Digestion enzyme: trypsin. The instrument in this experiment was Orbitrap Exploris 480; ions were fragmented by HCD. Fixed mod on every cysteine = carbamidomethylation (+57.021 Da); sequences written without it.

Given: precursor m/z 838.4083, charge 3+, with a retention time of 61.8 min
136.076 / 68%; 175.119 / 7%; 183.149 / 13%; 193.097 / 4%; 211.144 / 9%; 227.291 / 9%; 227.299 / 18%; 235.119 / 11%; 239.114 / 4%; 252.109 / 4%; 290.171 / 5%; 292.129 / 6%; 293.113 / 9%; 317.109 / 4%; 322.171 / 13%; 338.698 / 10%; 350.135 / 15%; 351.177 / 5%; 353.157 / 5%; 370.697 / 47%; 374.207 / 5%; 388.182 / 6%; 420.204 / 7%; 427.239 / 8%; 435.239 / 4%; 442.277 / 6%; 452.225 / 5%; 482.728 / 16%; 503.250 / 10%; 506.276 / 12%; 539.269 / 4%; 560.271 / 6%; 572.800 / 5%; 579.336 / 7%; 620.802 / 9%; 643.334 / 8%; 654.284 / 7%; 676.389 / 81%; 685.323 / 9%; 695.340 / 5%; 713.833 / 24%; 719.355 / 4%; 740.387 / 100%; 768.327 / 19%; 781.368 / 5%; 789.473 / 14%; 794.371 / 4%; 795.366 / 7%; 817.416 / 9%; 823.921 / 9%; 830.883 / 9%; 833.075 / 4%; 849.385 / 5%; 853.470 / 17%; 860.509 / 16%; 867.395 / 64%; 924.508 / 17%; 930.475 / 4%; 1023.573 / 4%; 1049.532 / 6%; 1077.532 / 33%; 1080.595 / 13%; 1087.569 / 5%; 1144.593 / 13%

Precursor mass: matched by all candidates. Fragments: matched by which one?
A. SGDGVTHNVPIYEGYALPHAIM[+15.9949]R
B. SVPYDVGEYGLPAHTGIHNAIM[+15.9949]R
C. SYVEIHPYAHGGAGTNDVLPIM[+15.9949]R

The answer is SGDGVTHNVPIYEGYALPHAIM[+15.9949]R, option A. Ion types: b and y; matched: 28 for A, 3 for B and 2 for C.

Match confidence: 90%
Fragment assignments: 136.076 [Y immonium], 175.119 [y1], 183.149 [internal PI-CO], 211.144 [internal PI], 235.119 [internal PH], 239.114 [internal TH], 252.109 [internal HN], 290.171 [y5-CH4SO++], 292.129 [internal GYA], 293.113 [internal YE], 317.109 [b4], 322.171 [y5++], 338.698 [y6-CH4SO++], 350.135 [internal YEG], 351.177 [internal HNV], 353.157 [internal THN], 370.697 [y6++], 374.207 [internal PIY], 427.239 [y7++], 435.239 [y3], 442.277 [y4-CH4SO], 452.225 [internal VTHN], 482.728 [b10++], 503.250 [internal PIYE], 506.276 [y4], 539.269 [b11++], 560.271 [internal PIYEG], 572.800 [y10++], 579.336 [y5-CH4SO], 620.802 [b12++], 643.334 [y5], 654.284 [b7], 676.389 [y6-CH4SO], 685.323 [b13++], 713.833 [b14++], 740.387 [y6], 768.327 [b8], 789.473 [y7-CH4SO], 795.366 [b15++], 823.921 [y14++], 830.883 [b16++], 849.385 [b9-H2O], 853.470 [y7], 860.509 [y8-CH4SO], 867.395 [b9], 924.508 [y8], 930.475 [y16++], 1023.573 [y9-CH4SO], 1049.532 [y18++], 1077.532 [b11], 1080.595 [y10-CH4SO], 1087.569 [y9], 1144.593 [y10]